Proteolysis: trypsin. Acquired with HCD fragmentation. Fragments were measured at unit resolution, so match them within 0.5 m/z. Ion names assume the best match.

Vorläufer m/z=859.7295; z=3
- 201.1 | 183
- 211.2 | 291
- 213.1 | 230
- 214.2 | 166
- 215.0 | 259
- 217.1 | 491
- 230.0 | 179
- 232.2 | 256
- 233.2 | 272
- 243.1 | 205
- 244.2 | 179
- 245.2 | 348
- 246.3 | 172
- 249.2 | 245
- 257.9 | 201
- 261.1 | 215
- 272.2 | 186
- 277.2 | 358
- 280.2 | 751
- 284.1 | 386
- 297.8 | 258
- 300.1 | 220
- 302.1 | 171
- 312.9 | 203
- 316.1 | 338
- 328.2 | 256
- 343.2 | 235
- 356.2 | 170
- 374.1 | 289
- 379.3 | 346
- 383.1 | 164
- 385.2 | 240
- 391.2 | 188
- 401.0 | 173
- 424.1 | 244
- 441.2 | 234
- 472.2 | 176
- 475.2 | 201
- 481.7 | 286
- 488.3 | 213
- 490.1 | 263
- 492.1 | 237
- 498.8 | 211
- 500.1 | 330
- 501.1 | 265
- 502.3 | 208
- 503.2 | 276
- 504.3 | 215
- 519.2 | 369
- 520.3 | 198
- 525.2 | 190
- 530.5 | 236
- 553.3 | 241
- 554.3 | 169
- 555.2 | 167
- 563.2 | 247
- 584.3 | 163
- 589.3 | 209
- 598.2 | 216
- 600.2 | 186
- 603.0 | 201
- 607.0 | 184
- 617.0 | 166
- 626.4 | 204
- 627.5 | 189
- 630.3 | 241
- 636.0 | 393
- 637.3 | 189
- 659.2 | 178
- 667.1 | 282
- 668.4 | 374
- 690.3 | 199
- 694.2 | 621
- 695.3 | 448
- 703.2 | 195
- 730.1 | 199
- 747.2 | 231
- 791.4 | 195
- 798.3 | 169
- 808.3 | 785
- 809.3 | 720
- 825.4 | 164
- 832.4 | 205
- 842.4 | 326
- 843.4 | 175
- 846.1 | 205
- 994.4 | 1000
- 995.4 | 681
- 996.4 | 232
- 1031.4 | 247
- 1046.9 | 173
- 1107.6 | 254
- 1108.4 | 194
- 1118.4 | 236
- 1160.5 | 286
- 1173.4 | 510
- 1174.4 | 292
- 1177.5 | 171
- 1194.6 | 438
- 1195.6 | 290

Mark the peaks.
y2 232.2
y3 379.3
y4 492.1
y6 694.2
y7 808.3
y8 994.4
y9 1107.6
y10 1194.6
b2 277.2
b3 424.1
b5 667.1
b10++ 636.0
a2 249.2
b9 or b19++ 1173.4
y8 M+1 995.4
y10 M+1 1195.6

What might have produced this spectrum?
- YLM(ox)QDFEDDPLSIWNSDIFGR [0.99]

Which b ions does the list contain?
b2, b3, b5 and b10.

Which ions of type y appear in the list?
y2, y3, y4, y6, y7, y8, y9 and y10.

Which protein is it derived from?
Stage IV sporulation protein A (spoIVA, P35149), residues 427 to 447.

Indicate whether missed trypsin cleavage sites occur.
It has none.